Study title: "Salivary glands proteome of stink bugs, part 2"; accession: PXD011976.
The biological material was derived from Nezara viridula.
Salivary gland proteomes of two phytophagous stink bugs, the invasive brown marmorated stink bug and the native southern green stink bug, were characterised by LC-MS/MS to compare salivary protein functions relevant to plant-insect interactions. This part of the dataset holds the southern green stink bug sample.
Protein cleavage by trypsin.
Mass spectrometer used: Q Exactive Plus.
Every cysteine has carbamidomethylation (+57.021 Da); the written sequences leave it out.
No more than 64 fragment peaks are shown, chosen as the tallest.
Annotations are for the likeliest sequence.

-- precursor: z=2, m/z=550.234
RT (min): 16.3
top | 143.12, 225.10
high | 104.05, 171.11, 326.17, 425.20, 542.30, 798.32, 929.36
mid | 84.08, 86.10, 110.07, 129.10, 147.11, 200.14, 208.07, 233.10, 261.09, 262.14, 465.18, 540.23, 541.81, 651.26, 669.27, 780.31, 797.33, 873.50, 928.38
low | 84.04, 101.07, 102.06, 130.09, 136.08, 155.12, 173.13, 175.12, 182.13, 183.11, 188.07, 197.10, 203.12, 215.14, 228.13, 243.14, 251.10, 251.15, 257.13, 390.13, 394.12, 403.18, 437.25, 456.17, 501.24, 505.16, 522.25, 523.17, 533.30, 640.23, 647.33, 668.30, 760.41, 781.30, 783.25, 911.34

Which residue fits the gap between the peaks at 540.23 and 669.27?
Observed 129.04, residue mass 129.04, matched to glutamate (E).

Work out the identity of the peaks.
imm E-H2O 84.04
imm K-NH3 84.08
imm E 102.06
imm M 104.05
y1-H2O 129.10
y1-NH3 130.09
imm Y 136.08
a2 143.12
y1 147.11
b2 171.11
internal-ME-CO 233.10
internal-ME 261.09
y2 262.14
internal-MEE 390.13
internal-N[Deamidated]YD 394.12
y3 425.20
y7-H2O²⁺ 456.17
y7²⁺ 465.18
internal-MEEN[Deamidated] 505.16
internal-EN[Deamidated]YD 523.17
y4 540.23
y5-H2O 651.26
y5 669.27
y6-H2O 780.31
y6 798.32
y7-H2O 911.34
y7 929.36

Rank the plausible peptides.
AVMEEN[Deamidated]YDK 0.99

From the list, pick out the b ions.
b2.

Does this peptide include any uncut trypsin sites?
Missed cleavages: none.

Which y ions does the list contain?
y1, y2, y3, y4, y5, y6 and y7.

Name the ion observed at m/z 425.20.
The peak at m/z 425.20 belongs to y3, i.e. the last 3 residues (YDK), charge 1+.